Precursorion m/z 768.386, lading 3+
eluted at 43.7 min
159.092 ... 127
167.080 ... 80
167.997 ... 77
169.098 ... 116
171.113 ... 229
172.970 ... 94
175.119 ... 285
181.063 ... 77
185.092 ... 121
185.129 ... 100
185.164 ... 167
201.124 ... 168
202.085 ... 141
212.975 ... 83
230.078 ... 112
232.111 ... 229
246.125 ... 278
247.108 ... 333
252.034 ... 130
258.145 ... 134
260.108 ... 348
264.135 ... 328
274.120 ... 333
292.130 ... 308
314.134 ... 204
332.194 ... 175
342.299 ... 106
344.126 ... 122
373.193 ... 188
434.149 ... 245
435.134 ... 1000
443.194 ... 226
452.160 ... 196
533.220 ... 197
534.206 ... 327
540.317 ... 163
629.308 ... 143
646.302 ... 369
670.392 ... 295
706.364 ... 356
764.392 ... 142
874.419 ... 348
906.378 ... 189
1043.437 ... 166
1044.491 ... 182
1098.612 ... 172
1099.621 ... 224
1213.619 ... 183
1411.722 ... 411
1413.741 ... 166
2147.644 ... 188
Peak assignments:
- y3, 332.194
- y6, 670.392
- y10, 1098.612
- y11, 1213.619
- y13, 1411.722
- y13 2+, 706.364
- b2, 292.130
- b3, 452.160
- y2-NH3, 258.145
- b2-H2O, 274.120
- b3-H2O, 434.149
- b3-NH3, 435.134
- b4-H2O, 533.220
- b4-NH3, 534.206
- b5-H2O, 646.302
- b7-H2O, 874.419
- a2, 264.135
- internal LG, 171.113
- internal C(cam)V-CO, 232.111
- internal C(cam)V, 260.108
- internal DPT, 314.134
- internal C(cam)VI, 373.193
- y10 isotope, 1099.621
Plausible peptides:
* QYC(cam)VILDPTDSQGRPQLGQK [highly likely, 90%]
Modifications: carbamidomethylation on C3 | Elemental formula: C98H159N29O33S | Share of listed intensity explained: 61% | Source protein: Major vault protein (RRG08_024695, A0AAE0YF41) | Residues: 284-303 | Protein's organism: Elysia crispata | Residues whose order the peaks leave open: Q1-Y2, V4-D7, P8-T9, S11-R14, P15-L17, G18-K20

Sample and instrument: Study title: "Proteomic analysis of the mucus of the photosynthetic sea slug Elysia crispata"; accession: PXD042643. Sample: Elysia crispata. Recorded for this sample: material: mucus; time: adult. The digest was prepared with trypsin. These are HCD spectra acquired on Q Exactive.